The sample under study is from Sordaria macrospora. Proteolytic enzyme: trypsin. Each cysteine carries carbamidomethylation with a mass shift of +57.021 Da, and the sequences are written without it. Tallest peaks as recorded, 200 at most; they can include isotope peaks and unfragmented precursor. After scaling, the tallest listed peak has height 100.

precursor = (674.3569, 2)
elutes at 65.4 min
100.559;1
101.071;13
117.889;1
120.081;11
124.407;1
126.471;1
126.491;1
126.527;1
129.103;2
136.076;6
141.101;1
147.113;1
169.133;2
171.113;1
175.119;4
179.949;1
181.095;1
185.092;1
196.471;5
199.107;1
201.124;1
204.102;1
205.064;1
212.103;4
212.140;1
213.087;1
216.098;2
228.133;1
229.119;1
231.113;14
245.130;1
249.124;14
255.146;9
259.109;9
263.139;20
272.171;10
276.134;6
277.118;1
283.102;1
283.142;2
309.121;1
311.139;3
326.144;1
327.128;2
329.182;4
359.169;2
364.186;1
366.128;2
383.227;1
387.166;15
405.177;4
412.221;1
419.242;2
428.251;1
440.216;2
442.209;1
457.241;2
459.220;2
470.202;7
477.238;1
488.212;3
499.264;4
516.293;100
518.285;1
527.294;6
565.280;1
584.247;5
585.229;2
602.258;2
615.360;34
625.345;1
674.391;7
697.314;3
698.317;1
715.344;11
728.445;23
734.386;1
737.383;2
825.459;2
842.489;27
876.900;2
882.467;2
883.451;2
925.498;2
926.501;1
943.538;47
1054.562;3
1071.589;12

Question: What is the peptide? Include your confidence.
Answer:
1) EFQTNLVPFPR: 99%

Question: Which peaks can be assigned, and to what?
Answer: immonium Q 101.071, immonium F 120.081, y1 175.119, int TN 216.098, int NL 228.133, int PF 245.130, a2 249.124, y2-NH3 255.146, b2-H2O 259.109, y2 272.171, int FQ 276.134, b2 277.118, int TNL 329.182, b3-H2O 387.166, b3 405.177, y3 419.242, int TNLV 428.251, int QTNL 457.241, b4-H2O 488.212, y4-NH3 499.264, y4 516.293, y9-H2O++ 527.294, b5-H2O 602.258, y5 615.360, b6-H2O 715.344, y6 728.445, y7-NH3 825.459, y7 842.489, y8 943.538, y9-NH3 1054.562, y9 1071.589

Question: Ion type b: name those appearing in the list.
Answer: b2 and b3.